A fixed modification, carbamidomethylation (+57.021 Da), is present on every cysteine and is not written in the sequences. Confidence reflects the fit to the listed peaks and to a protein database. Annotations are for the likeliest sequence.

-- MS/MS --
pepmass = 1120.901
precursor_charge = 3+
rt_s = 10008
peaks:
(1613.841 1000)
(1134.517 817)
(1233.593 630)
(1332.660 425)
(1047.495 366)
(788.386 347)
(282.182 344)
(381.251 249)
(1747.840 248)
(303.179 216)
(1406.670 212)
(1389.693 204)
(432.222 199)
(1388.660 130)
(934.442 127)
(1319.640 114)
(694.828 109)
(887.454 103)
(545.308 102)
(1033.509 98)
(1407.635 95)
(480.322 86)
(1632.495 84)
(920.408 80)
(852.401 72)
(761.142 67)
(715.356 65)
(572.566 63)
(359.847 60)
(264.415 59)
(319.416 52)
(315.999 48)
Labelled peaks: {"303.179": "y2", "432.222": "y3", "545.308": "y4", "788.386": "y6", "887.454": "y7", "1047.495": "y8", "1134.517": "y9", "1233.593": "y10", "1332.660": "y11", "1613.841": "y14", "934.442": "b9", "1033.509": "b10", "1319.640": "b13", "1406.670": "b14", "1747.840": "b17", "1388.660": "b14-18", "282.182": "internal IPA", "381.251": "internal PAIV", "480.322": "internal PAIVV"}
Peptide call: IGEGMLADFVSQASPMIPAIVVSCVNEIEQR
Assignment confidence: 90%
Competing matches: -
Calculated mass: 3359.6564 Da; Taxon: Mus musculus; Observed mass: 3359.681 Da

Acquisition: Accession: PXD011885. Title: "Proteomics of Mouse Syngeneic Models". Taxon: Mus musculus. Sample conditions: strain: A20; tumor type: B cell lymphoma; extract: membrane-enriched fraction. Proteins were cut into peptides with trypsin. Setup: Q Exactive, HCD.